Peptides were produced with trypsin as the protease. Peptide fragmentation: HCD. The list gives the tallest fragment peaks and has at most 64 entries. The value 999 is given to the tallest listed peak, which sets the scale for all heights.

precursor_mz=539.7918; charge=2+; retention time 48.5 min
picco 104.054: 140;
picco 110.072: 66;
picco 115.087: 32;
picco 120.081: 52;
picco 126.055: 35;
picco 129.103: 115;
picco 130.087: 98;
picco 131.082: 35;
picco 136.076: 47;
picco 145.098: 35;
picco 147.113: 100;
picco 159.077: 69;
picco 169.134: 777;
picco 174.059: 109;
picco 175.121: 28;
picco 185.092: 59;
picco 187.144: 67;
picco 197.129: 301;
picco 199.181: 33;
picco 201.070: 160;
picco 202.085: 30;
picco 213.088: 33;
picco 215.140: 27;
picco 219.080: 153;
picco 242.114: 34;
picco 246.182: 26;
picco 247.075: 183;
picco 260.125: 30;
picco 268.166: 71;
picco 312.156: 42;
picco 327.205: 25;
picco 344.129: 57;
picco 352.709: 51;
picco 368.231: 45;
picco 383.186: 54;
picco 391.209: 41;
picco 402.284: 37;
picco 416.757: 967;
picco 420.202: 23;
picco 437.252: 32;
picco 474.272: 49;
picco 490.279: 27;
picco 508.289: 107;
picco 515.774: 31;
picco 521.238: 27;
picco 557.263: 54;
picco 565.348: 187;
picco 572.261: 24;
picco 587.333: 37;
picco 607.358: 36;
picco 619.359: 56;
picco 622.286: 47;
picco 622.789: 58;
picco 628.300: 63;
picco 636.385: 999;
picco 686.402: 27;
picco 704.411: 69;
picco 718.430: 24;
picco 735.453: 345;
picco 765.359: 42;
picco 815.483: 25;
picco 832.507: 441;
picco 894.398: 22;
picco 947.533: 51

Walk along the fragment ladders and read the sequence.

The precursor ion (m/z 539.7918, charge 2+) has a neutral mass of 1077.569 Da.

Take water plus a proton (19.018) as the start and read the y series from the C-terminus:
y1 147.113: +128.095 = K
y2 246.182: +99.069 = V
y3 402.284: +156.102 = R
y4 565.348: +163.064 = Y
y5 636.385: +71.037 = A
y6 735.453: +99.068 = V
y7 832.507: +97.054 = P
y8 947.533: +115.026 = D
Interval from the last y ion to the full peptide (MH+): 131.04 = M

b-ion series, N-terminus onward, starting at 1.007 (a proton):
b2 247.075: +246.068 = maybe D + M; order not shown
b3 344.129: +97.054 = P

The assignment is MDPVAYRVK, and calculation gives its mass as 1077.564 Da.

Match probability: 99%
Peak identities: Imm-M at 104.054; y1-H2O at 129.103; y1-NH3 at 130.087; Imm-Y at 136.076; y1 at 147.113; internal PV-CO at 169.134; internal DP-CO at 185.092; internal PV at 197.129; internal DP at 213.088; a2 at 219.080; y2 at 246.182; b2 at 247.075; internal PVA at 268.166; internal DPV at 312.156; b3 at 344.129; y6^2 at 368.231; internal AYR at 391.209; y3 at 402.284; y7^2 at 416.757; y8^2 at 474.272; internal VAYR at 490.279; y4 at 565.348; internal PVAYR at 587.333; y5-NH3 at 619.359; y5 at 636.385; internal PVAYRV at 686.402; y6-NH3 at 718.430; y6 at 735.453; y7-NH3 at 815.483; y7 at 832.507; y8 at 947.533